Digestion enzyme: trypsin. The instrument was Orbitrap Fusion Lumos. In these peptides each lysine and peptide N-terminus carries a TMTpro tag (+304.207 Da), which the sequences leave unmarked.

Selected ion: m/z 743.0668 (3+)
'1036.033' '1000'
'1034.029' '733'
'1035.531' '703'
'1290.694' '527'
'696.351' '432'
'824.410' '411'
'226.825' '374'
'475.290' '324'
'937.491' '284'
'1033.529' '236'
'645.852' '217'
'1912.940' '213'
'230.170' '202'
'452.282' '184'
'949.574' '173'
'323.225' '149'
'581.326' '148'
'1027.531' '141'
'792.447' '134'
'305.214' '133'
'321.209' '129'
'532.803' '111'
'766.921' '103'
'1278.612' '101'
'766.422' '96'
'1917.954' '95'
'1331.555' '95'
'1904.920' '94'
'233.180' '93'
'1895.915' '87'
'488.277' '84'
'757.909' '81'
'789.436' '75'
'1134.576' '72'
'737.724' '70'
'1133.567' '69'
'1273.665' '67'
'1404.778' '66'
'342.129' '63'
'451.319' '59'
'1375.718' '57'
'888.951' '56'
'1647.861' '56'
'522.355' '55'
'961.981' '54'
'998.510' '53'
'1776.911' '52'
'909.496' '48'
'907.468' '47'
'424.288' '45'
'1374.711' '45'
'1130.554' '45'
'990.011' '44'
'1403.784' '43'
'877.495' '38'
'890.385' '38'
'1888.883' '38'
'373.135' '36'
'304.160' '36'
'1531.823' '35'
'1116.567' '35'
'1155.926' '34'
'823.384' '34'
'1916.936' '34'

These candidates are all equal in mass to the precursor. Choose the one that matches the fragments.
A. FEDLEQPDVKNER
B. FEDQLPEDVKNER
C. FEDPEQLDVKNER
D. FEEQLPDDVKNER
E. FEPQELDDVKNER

B. How many b and y ions match? 10 for A, 15 for B, 10 for C, 7 for D and 7 for E.

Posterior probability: 99%
Annotation:
304.160,y2
305.214,cleaved tag
342.129,int PED
373.135,int EDQ
424.288,a1
452.282,b1
475.290,y5²⁺
532.803,y6²⁺
581.326,b2
645.852,y8²⁺
696.351,b3
757.909,y10-NH3²⁺
766.422,y10²⁺
766.921,y10²⁺ M+1
824.410,b4
909.496,a5
937.491,b5
949.574,y5
1273.665,y8-NH3
1278.612,b8
1290.694,y8
1403.784,y9
1404.778,y9 M+1
1531.823,y10